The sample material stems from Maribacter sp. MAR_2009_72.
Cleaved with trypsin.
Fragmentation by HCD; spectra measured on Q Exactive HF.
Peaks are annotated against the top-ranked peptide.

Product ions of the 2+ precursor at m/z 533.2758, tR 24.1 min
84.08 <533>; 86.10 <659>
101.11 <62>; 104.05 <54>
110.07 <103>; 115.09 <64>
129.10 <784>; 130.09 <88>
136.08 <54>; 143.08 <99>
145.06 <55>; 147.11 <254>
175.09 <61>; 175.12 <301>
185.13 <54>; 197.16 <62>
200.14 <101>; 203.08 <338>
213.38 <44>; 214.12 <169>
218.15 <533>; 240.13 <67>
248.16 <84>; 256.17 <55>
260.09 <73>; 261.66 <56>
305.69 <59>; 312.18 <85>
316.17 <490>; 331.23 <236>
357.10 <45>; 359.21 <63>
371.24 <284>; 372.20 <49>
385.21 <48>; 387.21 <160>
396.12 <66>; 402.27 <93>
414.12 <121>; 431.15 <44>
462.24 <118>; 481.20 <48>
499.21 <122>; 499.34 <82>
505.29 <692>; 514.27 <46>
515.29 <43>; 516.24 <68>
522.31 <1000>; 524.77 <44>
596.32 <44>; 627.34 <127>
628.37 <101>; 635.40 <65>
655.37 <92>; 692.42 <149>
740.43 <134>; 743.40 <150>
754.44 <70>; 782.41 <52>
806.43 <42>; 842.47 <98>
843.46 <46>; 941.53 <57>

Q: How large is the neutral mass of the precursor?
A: The calculation (m/z − 1.00728) × 2 returns 1064.537 Da.

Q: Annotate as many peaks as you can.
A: immonium L/I (86.10), immonium H (110.07), b2 (145.06), y1 (175.12), b3 (260.09), y2 (312.18), b4-NH3 (357.10), b5-NH3 (414.12), b5 (431.15), y4-NH3 (505.29), y4 (522.31), parent-NH3++ (524.77), y5 (635.40), y6 (692.42)

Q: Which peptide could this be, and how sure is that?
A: SGDNGLPIHR 99%

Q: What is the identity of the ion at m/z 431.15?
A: The ion at m/z 431.15 is b5, corresponding to the first 5 residues (SGDNG), charge 1+.

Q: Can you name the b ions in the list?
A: b2, b3 and b5.

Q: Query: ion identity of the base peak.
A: m/z: 522.31 | Ion: y4 | Description: the last 4 residues (PIHR), charge 1+